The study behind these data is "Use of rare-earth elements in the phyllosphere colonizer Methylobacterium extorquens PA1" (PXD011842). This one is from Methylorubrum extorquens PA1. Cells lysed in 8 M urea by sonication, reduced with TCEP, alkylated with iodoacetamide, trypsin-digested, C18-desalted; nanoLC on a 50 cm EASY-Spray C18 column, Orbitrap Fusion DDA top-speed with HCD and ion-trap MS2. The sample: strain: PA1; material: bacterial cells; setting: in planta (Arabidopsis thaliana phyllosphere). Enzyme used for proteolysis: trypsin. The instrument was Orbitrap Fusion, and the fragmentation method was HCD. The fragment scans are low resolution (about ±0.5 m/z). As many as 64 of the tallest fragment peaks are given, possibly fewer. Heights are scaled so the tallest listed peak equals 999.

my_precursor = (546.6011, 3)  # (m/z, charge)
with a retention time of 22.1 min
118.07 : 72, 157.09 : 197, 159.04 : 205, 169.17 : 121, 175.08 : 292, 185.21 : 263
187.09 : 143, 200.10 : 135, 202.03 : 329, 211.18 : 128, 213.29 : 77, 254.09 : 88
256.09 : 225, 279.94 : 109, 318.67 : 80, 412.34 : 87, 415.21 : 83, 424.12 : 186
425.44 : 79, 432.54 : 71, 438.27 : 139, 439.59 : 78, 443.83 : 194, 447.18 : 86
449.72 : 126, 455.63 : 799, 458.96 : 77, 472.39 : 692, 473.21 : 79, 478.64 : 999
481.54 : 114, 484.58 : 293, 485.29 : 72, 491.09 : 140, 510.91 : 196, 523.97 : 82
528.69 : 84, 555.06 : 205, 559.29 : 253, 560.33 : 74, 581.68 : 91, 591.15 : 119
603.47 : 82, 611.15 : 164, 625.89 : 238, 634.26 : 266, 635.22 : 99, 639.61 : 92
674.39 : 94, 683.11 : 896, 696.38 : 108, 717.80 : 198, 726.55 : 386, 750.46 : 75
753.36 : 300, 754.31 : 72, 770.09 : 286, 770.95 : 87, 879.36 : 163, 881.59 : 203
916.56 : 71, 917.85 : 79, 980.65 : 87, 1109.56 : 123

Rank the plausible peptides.
VSSPSAEVQGHSPAER
How sure: 99%

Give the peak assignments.
175.08 is y1; 472.39 is y4; 559.29 is y5; 696.38 is y6; 753.36 is y7; 491.09 is y9^2; 1109.56 is y10; 634.26 is y12^2; 683.11 is y13^2; 455.63 is y13^3; 726.55 is y14^2; 484.58 is y14^3; 770.09 is y15^2; 187.09 is b2; 157.09 is y1-H2O; 169.17 is b2-H2O; 256.09 is b3-H2O; 159.04 is a2; 473.21 is y4 13C; 560.33 is y5 13C; 754.31 is y7 13C

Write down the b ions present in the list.
b2.

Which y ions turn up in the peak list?
y1, y4, y5, y6, y7, y9, y10, y12, y13, y14 and y15.

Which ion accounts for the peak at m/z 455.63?
At m/z 455.63 the ion is y13^3, which denotes the last 13 residues (PSAEVQGHSPAER), charge 3+.